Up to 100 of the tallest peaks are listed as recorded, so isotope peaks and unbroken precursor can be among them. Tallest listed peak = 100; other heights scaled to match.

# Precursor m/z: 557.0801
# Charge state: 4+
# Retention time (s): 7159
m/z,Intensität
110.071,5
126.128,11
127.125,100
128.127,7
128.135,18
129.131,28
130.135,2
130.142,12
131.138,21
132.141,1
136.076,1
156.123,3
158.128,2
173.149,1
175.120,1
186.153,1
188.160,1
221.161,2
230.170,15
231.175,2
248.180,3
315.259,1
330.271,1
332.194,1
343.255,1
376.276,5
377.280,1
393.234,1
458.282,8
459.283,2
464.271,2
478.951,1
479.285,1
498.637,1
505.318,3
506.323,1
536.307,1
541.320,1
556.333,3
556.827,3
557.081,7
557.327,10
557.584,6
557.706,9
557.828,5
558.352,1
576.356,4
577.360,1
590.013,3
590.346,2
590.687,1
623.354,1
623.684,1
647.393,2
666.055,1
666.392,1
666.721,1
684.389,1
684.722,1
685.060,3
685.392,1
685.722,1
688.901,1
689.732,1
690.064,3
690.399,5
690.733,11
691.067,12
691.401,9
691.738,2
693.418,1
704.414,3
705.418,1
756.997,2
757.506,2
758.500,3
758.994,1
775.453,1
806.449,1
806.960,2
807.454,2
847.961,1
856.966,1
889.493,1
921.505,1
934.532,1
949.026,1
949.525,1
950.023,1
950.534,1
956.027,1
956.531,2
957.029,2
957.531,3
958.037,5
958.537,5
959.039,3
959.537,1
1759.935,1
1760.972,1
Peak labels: 110.071 is H immonium; 126.128 is tag reporter; 127.125 is tag reporter; 128.127 is tag reporter; 128.135 is tag reporter; 129.131 is tag reporter; 130.135 is tag reporter; 130.142 is tag reporter; 131.138 is tag reporter; 132.141 is tag reporter M+1; 230.170 is intact tag; 231.175 is intact tag M+1; 315.259 is a1; 343.255 is b1; 376.276 is y1; 377.280 is y1 M+1; 393.234 is internal-VHR; 458.282 is b2; 459.283 is b2 M+1; 505.318 is y2; 506.323 is y2 M+1; 557.081 is prec++++; 557.327 is prec++++ M+1; 576.356 is y3; 577.360 is y3 M+1; 590.013 is y12+++; 590.346 is y12+++ M+1; 647.393 is y4; 704.414 is y5; 705.418 is y5 M+1; 775.453 is y6; 889.493 is y7
Best hit: [TMT6plex]-IDVHRK[TMT6plex]ENAGAAEK[TMT6plex], 0.99
Calculated monoisotopic mass: 2224.2896 Da
Error: +0.7 ppm
Explained intensity: 64%
Cleavages seen: 9 of 13
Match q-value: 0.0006
Protein's organism: Mus musculus
Measured neutral mass: 2224.291 Da
Order not shown by the fragments: V3-E7

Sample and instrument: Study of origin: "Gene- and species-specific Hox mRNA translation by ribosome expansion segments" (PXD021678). In terms of species, the sample is from Mus musculus. Sample details: strain: C3H/10T1/2; material: cell lysate; extract: 4xS1m aptamer RNA pulldown, RNase A eluate. Digestion enzyme: trypsin. Data were collected with HCD fragmentation on LTQ Orbitrap Elite.